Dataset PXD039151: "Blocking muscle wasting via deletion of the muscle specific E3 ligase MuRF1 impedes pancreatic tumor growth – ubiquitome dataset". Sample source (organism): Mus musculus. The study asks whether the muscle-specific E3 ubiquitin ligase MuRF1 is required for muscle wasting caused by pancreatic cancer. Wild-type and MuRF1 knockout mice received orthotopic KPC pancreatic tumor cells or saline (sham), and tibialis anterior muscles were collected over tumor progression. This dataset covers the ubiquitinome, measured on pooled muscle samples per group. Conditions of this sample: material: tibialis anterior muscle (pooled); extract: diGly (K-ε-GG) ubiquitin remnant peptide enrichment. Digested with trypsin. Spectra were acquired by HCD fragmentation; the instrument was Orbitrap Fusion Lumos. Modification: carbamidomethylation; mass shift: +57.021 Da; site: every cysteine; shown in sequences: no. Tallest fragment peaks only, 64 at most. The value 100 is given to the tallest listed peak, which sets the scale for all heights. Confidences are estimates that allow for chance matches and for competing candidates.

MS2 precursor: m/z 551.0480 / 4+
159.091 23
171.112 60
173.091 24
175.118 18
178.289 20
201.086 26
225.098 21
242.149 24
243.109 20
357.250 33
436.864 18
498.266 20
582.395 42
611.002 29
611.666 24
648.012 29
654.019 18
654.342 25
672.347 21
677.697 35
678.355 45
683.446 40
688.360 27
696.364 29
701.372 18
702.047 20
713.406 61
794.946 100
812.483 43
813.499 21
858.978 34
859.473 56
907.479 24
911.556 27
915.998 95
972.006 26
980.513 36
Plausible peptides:
* VAAENQYGRGPFVETPKPIK	confident
Mods: none
Elemental formula: C100H157N27O29
Calculated mass: 2200.1641 Da
Explained intensity: 73%
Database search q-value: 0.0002
Protein match: Titin (Ttn, A2ASS6)
Position in protein: 19172-19191
Neutral mass: 2200.163 Da
Annotated peaks:
b2	171.112
internal AE-CO	173.091
internal AE	201.086
b3	242.149
internal NQ	243.109
y3	357.250
y5	582.395
y16+++	611.002
b18+++	648.012
y17+++	654.019
y18+++	677.697
y6	683.446
y19+++	701.372
y13++	713.406
y14++	794.946
y7	812.483
y15++	858.978
y15++ isotope	859.473
y16-NH3++	907.479
y8	911.556
y16++	915.998
y17-NH3++	972.006
y17++	980.513